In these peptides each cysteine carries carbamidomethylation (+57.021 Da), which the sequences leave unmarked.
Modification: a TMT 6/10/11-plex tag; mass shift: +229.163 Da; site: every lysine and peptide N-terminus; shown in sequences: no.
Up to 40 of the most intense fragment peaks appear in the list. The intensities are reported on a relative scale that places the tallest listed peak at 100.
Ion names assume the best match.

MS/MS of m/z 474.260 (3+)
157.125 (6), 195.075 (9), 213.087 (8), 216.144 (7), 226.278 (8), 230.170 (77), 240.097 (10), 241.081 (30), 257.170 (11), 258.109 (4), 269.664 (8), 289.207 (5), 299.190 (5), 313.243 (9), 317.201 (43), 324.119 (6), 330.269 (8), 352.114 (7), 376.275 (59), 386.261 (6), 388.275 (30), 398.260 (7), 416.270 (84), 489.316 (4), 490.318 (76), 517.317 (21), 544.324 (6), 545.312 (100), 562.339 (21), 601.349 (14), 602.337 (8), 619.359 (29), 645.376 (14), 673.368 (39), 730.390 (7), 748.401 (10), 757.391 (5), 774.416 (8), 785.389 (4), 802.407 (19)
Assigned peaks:
- y1, 376.275
- y2, 490.318
- y3, 619.359
- y4, 748.401
- b1, 317.201
- b2, 416.270
- b3, 545.312
- b4, 673.368
- b5, 802.407
- y3-18, 601.349
- y3-17, 602.337
- y4-18, 730.390
- b2-18, 398.260
- b5-17, 785.389
- a1, 289.207
- a2, 388.275
- a3, 517.317
- a4, 645.376
- a5, 774.416
- internal EQ-18, 240.097
- internal EQ, 258.109
- whole tag, 230.170
Rank 1: SVEQEENK [99%]
PTMs: only the fixed ones
Elemental formula: C54[13C]8H103N13[15N]2O22
Intensity explained: 80%
Neutral mass: 1419.758 Da
Stretches of unproven order: none

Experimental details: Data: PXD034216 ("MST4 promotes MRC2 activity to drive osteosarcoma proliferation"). Taxonomy: Homo sapiens. Recorded for this sample: strain: SaOS-2; material: osteosarcoma cells; tmt mix: MST4 overexpression and empty vector control, three replicates each. The peptides come from proteins digested with trypsin. Fragmentation by HCD; spectra measured on Orbitrap Fusion.